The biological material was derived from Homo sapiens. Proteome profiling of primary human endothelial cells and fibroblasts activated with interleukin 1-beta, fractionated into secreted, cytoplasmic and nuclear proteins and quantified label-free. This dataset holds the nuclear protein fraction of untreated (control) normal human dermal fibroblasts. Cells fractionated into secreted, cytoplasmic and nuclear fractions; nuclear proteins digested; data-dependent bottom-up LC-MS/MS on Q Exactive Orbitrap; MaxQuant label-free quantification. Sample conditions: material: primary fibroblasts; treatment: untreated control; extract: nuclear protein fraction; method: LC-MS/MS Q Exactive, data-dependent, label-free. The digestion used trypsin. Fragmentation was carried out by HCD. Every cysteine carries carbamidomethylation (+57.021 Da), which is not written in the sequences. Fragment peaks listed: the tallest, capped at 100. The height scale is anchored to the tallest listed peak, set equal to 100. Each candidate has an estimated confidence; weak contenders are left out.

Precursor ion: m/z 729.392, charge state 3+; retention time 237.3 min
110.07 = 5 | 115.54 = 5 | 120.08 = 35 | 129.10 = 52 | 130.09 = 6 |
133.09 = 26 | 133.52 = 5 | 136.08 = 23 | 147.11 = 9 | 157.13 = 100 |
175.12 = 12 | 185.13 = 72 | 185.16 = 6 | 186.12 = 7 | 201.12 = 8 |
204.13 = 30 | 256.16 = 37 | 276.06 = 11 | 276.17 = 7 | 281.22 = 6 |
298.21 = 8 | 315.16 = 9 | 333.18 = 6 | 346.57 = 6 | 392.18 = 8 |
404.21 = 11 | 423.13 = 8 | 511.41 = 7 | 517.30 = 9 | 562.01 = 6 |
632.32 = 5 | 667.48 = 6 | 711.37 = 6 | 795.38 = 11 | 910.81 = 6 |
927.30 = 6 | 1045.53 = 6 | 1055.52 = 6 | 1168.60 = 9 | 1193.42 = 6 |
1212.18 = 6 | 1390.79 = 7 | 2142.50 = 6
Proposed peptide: ALAIVCDFKLFLYDIAEGK
Assignment confidence: 0.99
Close rivals: none found
Formula: C103H160N22O28S
Monoisotopic mass: 2185.1493 Da
Order taken from the database: A1-L2, I4-L12
Annotation: 147.11 [y(1) +K] | 204.13 [y(2) +G] | 333.18 [y(3) +E] | 404.21 [y(4) +A] | 517.30 [y(5) +I] | 632.32 [y(6) +D] | 795.38 [y(7) +Y] | 185.13 [b(2) +AL] | 256.16 [b(3) +A] | 129.10 [y(1)-18] | 130.09 [y(1)-17] | 186.12 [y(2)-18] | 315.16 [y(3)-18] | 157.13 [a(2)] | 276.06 [CD internal] | 276.17 [FK internal] | 298.21 [LAI internal] | 392.18 [LYD internal] | 423.13 [CDF internal] | 120.08 [immonium F] | 136.08 [immonium Y]